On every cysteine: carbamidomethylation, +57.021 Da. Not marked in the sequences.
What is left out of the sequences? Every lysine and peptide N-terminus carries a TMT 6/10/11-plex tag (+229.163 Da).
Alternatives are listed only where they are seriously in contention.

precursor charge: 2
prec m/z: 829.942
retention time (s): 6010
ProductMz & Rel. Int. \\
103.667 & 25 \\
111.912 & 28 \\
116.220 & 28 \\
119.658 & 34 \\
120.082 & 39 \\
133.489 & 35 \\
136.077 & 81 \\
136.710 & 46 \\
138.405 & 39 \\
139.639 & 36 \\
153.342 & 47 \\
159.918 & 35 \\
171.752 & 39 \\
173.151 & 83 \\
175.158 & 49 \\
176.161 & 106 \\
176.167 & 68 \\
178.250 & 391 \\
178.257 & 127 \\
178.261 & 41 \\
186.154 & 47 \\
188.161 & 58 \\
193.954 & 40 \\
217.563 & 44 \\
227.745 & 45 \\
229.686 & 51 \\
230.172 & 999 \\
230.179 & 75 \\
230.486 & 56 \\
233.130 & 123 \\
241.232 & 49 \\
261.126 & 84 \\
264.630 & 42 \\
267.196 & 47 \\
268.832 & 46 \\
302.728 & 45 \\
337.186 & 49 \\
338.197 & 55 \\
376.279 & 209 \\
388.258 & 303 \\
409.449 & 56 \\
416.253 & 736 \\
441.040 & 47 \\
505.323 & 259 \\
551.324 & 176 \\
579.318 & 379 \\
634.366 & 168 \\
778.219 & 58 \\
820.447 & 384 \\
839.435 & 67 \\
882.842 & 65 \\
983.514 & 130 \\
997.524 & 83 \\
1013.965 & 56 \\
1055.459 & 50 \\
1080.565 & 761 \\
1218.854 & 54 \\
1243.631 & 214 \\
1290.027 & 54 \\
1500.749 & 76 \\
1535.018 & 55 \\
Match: WYPYWEEK
Certainty: 0.99
Bonds covered: 7 of 7
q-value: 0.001
Precursor neutral mass: 1657.869 Da
Residues the ladder does not order: none
Interpreted peaks:
- 230.172: whole tag
- 1080.565: y6
- 416.253: b1
- 820.447: y4
- 579.318: b2
- 388.258: a1
- 505.323: y2
- 1243.631: y7
- 376.279: y1
- 551.324: a2
- 634.366: y3
- 983.514: y5
- 233.130: int. YP-CO
- 261.126: int. YP
- 136.077: imm Y
- 839.435: b4

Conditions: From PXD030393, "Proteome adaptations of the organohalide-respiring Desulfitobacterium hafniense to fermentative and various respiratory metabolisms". The sample analysed here came from Desulfitobacterium hafniense DCB-2. Experimental condition: strain: DCB-2; material: cells; extract: OFF-Gel peptide fraction; fraction: 03. The sample was digested using trypsin. The measurements used Orbitrap Fusion Lumos as the mass spectrometer and HCD for fragmentation.